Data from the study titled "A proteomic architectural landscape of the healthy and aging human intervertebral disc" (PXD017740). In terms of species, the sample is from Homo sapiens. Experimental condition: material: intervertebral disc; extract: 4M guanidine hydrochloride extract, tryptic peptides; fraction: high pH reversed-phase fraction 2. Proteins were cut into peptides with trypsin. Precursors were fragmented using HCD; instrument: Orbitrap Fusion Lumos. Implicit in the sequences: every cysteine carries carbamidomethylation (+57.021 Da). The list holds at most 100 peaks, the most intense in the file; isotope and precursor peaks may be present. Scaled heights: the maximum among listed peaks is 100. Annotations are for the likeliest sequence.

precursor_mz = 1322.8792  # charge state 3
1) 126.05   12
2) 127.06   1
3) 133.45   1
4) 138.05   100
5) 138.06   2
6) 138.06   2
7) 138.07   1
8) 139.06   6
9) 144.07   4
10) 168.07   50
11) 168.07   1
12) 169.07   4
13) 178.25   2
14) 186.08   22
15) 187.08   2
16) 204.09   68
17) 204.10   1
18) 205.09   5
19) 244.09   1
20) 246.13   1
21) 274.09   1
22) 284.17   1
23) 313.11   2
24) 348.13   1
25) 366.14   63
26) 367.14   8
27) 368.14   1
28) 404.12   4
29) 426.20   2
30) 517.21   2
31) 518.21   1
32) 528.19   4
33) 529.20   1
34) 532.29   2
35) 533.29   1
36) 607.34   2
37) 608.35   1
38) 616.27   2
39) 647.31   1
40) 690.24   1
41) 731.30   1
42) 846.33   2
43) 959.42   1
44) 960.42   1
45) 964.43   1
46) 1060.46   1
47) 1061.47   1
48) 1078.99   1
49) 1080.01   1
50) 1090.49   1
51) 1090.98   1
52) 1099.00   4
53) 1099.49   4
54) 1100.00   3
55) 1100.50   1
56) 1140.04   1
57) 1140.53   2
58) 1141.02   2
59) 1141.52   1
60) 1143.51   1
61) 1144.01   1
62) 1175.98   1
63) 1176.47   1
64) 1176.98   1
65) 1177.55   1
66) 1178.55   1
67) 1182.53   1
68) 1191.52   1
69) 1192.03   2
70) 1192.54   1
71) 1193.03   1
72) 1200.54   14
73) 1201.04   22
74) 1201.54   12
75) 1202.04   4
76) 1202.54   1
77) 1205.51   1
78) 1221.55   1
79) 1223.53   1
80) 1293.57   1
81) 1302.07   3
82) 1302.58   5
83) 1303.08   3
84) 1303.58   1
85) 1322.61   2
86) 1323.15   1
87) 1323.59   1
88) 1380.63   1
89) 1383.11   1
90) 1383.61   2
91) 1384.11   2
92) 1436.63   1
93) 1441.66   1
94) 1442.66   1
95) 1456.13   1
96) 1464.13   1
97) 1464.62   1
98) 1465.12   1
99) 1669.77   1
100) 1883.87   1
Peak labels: 138.05 [oxonium HexNAc fragment], 144.07 [oxonium HexNAc fragment], 168.07 [oxonium HexNAc-2H2O], 169.07 [oxonium HexNAc-2H2O isotope], 186.08 [oxonium HexNAc-H2O], 187.08 [oxonium HexNAc-H2O isotope], 204.09 [oxonium HexNAc], 205.09 [oxonium HexNAc isotope], 366.14 [oxonium HexHexNAc], 367.14 [oxonium HexHexNAc isotope], 368.14 [oxonium HexHexNAc 2nd isotope], 404.12 [b(3)], 517.21 [b(4)], 518.21 [b(4) isotope], 528.19 [oxonium Hex2HexNAc], 529.20 [oxonium Hex2HexNAc isotope], 532.29 [y(4)], 533.29 [y(4) isotope], 616.27 [b(5)], 647.31 [y(5)], 731.30 [b(6)], 846.33 [b(7)], 959.42 [b(8)], 960.42 [b(8) isotope], 1099.00 [Y0(2+)], 1099.49 [Y0(2+) isotope], 1100.00 [Y0(2+) 2nd isotope], 1100.50 [Y0(2+) 3rd isotope], 1200.54 [Y1(2+)], 1201.04 [Y1(2+) isotope], 1201.54 [Y1(2+) 2nd isotope], 1202.04 [Y1(2+) 3rd isotope], 1205.51 [b(10)-18], 1302.07 [Y2(2+)], 1302.58 [Y2(2+) isotope], 1303.08 [Y2(2+) 2nd isotope], 1303.58 [Y2(2+) 3rd isotope], 1383.11 [Y3(2+)], 1383.61 [Y3(2+) isotope], 1384.11 [Y3(2+) 2nd isotope]
Proposed peptide: DQCIVDDITYNVNDTFHK plus an N-glycan near 1769 Da; its composition is open, taking the precursor as the M+1 isotope peak (90%)